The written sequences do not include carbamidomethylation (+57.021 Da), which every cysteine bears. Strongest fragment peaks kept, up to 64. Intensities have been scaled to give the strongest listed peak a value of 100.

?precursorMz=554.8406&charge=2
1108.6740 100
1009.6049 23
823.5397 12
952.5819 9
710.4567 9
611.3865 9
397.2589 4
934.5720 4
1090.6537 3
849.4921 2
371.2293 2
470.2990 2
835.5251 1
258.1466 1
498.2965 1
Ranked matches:
- VGELVK[hydroxyisobutyryl]HLK (confidence 0.90)
Formula: C51H89N13O14
Theoretical neutral mass: 1107.6652 Da
Precursor mass error: +1.3 ppm
Protein: Sorbitol dehydrogenase (Sord, Q64442)
Location: 79-87
Organism: Mus musculus
Measured neutral mass: 1107.667 Da
Stretches of unproven order: L8-K9
Peaks accounted for:
mz,ion
1108.6740,parent
1009.6049,y8
823.5397,y6
952.5819,y7
710.4567,y5
611.3865,y4
397.2589,y3
934.5720,y7-18
849.4921,b7
470.2990,a5
258.1466,a3
498.2965,b5

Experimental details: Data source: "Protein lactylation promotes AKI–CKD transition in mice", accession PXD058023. The sample derives from Mus musculus. The sample: material: kidney. Digestion protease: trypsin. What were the spectra measured on? timsTOF Pro. The software merged each recognised isotope cluster into one peak at charge 1.